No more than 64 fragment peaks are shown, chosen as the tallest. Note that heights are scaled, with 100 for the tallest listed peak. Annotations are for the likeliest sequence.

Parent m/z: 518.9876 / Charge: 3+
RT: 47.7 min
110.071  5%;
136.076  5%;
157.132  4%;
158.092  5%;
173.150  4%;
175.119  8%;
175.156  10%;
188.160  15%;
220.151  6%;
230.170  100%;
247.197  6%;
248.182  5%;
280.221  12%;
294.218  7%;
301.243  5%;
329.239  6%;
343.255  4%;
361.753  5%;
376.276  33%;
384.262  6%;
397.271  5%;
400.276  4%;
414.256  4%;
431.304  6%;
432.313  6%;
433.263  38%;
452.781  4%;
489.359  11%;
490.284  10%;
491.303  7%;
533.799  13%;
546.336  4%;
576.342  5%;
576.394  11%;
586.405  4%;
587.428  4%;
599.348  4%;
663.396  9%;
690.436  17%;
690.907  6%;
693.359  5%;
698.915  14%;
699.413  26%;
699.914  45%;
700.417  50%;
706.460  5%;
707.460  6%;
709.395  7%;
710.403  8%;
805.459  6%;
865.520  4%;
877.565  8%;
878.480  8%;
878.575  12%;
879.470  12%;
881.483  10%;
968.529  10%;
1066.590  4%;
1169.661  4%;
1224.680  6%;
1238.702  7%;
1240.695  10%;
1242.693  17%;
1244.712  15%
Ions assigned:
ion	m/z
Imm-Y	136.076
tag ion	230.170
b1++	294.218
y1	376.276
b3++	433.263
y2	489.359
b4++	490.284
b5++	533.799
y3	576.394
b1	587.428
y4	690.436
y5	805.459
b3	865.520
y6	968.529
b5	1066.590
Candidate: [+229.1629]-K[+229.1629]YDNSLK[+229.1629], probability 99%
Modified residues: a TMT 6/10/11-plex tag on the N-terminus, a TMT 6/10/11-plex tag on K1 and a TMT 6/10/11-plex tag on K7
Error: +1.5 ppm
Matched intensity: 38%
Backbone bonds with an ion: 6 of 6
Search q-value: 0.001
Protein's organism: Homo sapiens
Residues whose order the peaks leave open: none

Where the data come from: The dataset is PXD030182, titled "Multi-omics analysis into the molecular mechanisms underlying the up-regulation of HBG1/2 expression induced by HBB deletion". organism=Homo sapiens. The digesting enzyme was trypsin. The instrument was LTQ Orbitrap, and the fragmentation method was HCD.